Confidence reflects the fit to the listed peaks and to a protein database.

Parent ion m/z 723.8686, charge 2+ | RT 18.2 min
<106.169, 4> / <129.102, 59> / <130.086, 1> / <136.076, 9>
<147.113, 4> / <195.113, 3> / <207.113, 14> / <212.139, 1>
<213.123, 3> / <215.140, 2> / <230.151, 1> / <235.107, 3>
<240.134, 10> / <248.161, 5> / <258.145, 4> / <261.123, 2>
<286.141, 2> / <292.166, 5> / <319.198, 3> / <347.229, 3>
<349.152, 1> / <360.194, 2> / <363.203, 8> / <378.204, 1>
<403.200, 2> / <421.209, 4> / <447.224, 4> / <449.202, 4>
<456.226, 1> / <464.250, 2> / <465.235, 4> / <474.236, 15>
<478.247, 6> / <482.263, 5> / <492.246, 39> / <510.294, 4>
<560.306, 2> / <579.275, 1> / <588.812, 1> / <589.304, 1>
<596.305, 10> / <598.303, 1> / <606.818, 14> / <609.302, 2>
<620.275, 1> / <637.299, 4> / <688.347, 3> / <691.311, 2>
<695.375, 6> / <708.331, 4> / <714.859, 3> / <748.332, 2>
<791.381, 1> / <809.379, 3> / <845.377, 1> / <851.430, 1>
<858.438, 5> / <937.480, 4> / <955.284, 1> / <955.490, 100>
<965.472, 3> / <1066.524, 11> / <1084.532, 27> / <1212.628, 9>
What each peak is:
y1+ +K: 147.113
y2+ +T: 248.161
y3+ +A: 319.198
y4+ +Y: 482.263
y5+ +N: 596.305
y6+ +V: 695.375
y7+ +Y: 858.438
y8+ +P: 955.490
y8++: 478.247
y9+ +E: 1084.532
y10+ +K: 1212.628
y10++: 606.818
y11++ +Y: 688.347
b2+ +AY: 235.107
b3+ +K: 363.203
b4+ +E: 492.246
b5+ +P: 589.304
b7+ +YV: 851.430
b8+ +N: 965.472
y1-H2O+: 129.102
y1-NH3+: 130.086
y2-H2O+: 230.151
y4-H2O+: 464.250
y4-NH3+: 465.235
y5-NH3+: 579.275
y7-NH3++: 421.209
y8-H2O+: 937.480
y9-H2O+: 1066.524
y10-NH3++: 598.303
b4-H2O+: 474.236
a2+: 207.113
precursor-H2O++: 714.859
int KE-H2O: 240.134
int KE: 258.145
int PY: 261.123
int YK: 292.166
int NYA: 349.152
int PYV: 360.194
int PYVNY: 637.299
int PYVNYA: 708.331
Imm-Y: 136.076
Putative peptide: AYKEPYVNYATK (confidence 99%)
Theoretical neutral mass: 1445.7191 Da
Error: +2.5 ppm
Source protein: Carbamoyl-phosphate synthase, large subunit (Celly_0164, F0RGH4)
Position in protein: 865-876
Precursor neutral mass: 1445.723 Da
Order not fixed by the main ion series: none

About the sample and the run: The study covers Cellulophaga lytica and Pseudosulfitobacter pseudonitzschiae. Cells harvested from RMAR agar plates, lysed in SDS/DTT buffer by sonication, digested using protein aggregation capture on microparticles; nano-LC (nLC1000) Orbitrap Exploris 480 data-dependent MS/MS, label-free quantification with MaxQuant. Recorded for this sample: material: cells from agar colonies; medium: RMAR agar (1.2% agar). Proteolysis: trypsin. The measurements used Orbitrap Exploris 480 as the mass spectrometer and HCD for fragmentation.